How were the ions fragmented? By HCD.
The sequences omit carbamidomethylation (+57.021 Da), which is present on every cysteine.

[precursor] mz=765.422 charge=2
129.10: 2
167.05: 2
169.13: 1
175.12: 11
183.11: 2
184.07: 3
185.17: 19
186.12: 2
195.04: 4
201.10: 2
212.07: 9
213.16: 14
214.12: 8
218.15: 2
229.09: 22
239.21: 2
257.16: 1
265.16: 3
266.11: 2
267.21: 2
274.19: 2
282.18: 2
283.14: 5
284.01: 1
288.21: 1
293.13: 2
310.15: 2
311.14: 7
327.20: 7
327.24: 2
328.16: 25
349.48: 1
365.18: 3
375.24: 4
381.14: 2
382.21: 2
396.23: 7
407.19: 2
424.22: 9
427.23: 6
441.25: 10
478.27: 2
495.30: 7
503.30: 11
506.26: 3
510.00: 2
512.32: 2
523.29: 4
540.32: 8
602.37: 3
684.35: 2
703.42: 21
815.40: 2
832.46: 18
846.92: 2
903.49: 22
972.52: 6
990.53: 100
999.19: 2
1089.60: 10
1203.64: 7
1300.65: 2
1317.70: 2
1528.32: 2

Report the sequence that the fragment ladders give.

Precursor m/z 765.422 at 2+ works out to 1528.829 Da neutral mass.

y ladder, starting at 19.018 for water plus a proton, read from the C-terminus:
y1 175.12: +156.10 = R
y2 274.19: +99.07 = V
y3 375.24: +101.05 = T
y4 503.30: +128.06 = Q
y5 602.37: +99.07 = V
y6 703.42: +101.05 = T
y7 832.46: +129.04 = E
y8 903.49: +71.03 = A
y9 990.53: +87.04 = S
y10 1089.60: +99.07 = V
y11 1203.64: +114.04 = N
y12 1317.70: +114.06 = N
The gap from the last y ion to the whole peptide (MH+) is 212.14, which corresponds to a mass that would fit L/I + V

b ions in order from the N-terminus, measured from a proton (1.007):
b2 213.16: +212.15 = a mass that would fit L/I + V
b3 327.20: +114.04 = N
b4 441.25: +114.05 = N
b5 540.32: +99.07 = V

Reading, N- to C-terminus: [gap 212.15]NNVSAETVQTVR (unresolved stretches are given as masses).

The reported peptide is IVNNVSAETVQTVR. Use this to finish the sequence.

212.15 Da is IV, whose residues add up to 212.152.
Calculated mass 1528.821 Da; observed 1528.829 Da.

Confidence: very high
Assignments:
175.12  y1
185.17  a2
186.12  internal VN-28
201.10  internal NN-28
213.16  b2
214.12  internal VN
229.09  internal NN
257.16  y2-17
274.19  y2
327.20  b3
328.16  internal VNN
375.24  y3
424.22  b4-17
427.23  internal VNNV
441.25  b4
503.30  y4
512.32  a5
523.29  b5-17
540.32  b5
602.37  y5
703.42  y6
832.46  y7
903.49  y8
972.52  y9-18
990.53  y9
1089.60  y10
1203.64  y11
1300.65  y12-17
1317.70  y12